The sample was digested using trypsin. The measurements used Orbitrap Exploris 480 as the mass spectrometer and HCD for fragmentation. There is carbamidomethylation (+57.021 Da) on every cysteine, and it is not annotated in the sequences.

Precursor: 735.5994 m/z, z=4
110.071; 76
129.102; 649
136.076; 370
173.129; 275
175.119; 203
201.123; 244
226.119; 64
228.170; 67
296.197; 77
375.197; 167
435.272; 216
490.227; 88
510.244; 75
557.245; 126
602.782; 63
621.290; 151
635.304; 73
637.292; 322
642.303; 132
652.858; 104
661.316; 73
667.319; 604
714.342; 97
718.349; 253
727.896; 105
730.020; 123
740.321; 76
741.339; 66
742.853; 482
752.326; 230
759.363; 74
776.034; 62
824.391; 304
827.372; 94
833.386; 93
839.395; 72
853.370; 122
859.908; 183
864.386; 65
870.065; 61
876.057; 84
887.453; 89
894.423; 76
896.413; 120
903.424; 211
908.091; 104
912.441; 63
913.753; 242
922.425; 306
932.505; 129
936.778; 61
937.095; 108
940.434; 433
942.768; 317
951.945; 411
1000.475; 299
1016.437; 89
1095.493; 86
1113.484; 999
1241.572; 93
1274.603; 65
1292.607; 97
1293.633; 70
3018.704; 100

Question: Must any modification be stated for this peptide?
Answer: Yes, modified as follows: deamidation on N22.

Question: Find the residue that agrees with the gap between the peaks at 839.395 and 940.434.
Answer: A gap of 101.039 fits threonine (T), residue mass 101.048.

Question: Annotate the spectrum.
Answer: y9 = 1113.484, y18+++ = 667.319, y13++ = 742.853, b9 = 940.434, y17++ = 951.945, imm Y = 136.076, y5 = 637.292, y26+++ = 942.768, b26+++ = 922.425, y14++ = 824.391, y18++ = 1000.475, a2 = 173.129, b2 = 201.123, y25+++ = 913.753, y6 = 752.326, y16++ = 903.424, y1 = 175.119, y15++ = 859.908, y3 = 375.197, y10++ = 621.290, y9++ = 557.245, b21+++ = 730.020, y7 = 853.370, b13 = 1292.607, y12++ = 714.342, y10 = 1241.572, y8 = 1016.437, y4 = 490.227, y24+++ = 876.057, b3-H2O = 296.197, y16-H2O++ = 894.423, imm H = 110.071, b10-H2O++ = 510.244, b8 = 839.395, internal VK = 228.170, b13-H2O = 1274.603, a9 = 912.441

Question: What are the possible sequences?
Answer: LSLEGDHSTPPSAYGSVKPYTN[Deamidated]FDAER
Assignment confidence: 99%